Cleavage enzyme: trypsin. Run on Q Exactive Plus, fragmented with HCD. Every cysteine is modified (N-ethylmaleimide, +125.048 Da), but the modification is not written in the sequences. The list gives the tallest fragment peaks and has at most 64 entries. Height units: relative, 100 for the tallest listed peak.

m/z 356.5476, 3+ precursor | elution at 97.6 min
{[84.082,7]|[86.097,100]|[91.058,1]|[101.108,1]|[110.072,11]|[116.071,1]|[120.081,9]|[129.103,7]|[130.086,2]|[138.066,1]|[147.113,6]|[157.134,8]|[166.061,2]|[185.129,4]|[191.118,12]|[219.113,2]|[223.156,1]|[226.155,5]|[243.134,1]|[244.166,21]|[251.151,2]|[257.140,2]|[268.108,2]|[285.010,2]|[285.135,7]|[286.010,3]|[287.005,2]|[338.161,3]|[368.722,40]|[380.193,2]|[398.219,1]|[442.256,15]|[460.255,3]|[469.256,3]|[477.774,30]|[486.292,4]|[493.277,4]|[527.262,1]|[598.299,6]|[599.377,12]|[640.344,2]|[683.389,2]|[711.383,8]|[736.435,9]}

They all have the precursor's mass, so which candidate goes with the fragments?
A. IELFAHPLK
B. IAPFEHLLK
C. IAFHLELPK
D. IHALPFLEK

Answer: C, IAFHLELPK. The b and y ions that match come to 4 for A, 4 for B, 11 for C and 3 for D.

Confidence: 99%
Matched peaks:
mz,ion
84.082,immonium K-NH3
86.097,immonium L/I
101.108,immonium K
110.072,immonium H
120.081,immonium F
129.103,y1-H2O
130.086,y1-NH3
147.113,y1
157.134,a2
185.129,b2
191.118,internal AF-CO
219.113,internal AF
223.156,internal HL-CO
226.155,y2-H2O
243.134,internal LE
244.166,y2
251.151,internal HL
257.140,internal FH-CO
285.135,internal FH
368.722,y6^2
380.193,internal HLE
398.219,internal FHL
442.256,y7^2
469.256,b4
477.774,y8^2
486.292,y4
493.277,internal HLEL
527.262,internal FHLE
599.377,y5
683.389,a6
711.383,b6
736.435,y6